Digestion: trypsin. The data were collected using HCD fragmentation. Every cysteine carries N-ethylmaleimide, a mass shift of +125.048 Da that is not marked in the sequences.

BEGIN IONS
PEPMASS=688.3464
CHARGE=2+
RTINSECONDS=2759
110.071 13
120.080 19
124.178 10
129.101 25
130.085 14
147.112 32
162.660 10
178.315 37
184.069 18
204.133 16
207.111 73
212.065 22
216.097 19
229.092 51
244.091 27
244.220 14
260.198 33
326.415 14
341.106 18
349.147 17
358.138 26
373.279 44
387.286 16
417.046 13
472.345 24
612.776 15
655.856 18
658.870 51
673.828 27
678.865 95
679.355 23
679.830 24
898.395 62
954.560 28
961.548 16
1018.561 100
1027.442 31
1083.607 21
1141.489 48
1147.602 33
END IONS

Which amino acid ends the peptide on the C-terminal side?
It is lysine (K).

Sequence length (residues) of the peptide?
Number of residues: 12.

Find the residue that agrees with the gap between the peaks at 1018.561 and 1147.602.
Gap 129.041: glutamate (E), residue mass 129.043.

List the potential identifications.
NNEGNEM(ox)VVLLK
Certainty: high, 99%

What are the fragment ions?
y9 (1018.561), b2 (229.092), y3 (373.279), y2 (260.198), y10 (1147.602), y1 (147.112), y9-CH4SO (954.560), b3 (358.138), y1-H2O (129.101), y4 (472.345), prec-NH3^2 (679.830), prec-H2O^2 (679.355), b2-NH3 (212.065), y10-CH4SO (1083.607), b3-NH3 (341.106), y8 (961.548), y1-NH3 (130.085)

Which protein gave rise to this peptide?
RHTO0S11e03928g1_1 (RHTO0S_11e03928g, A0A061BCZ4, Rhodotorula toruloides), residues 37 to 48; it is shared, with other genes numbering 2.

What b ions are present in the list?
b2 and b3.

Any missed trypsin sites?
No missed cleavages.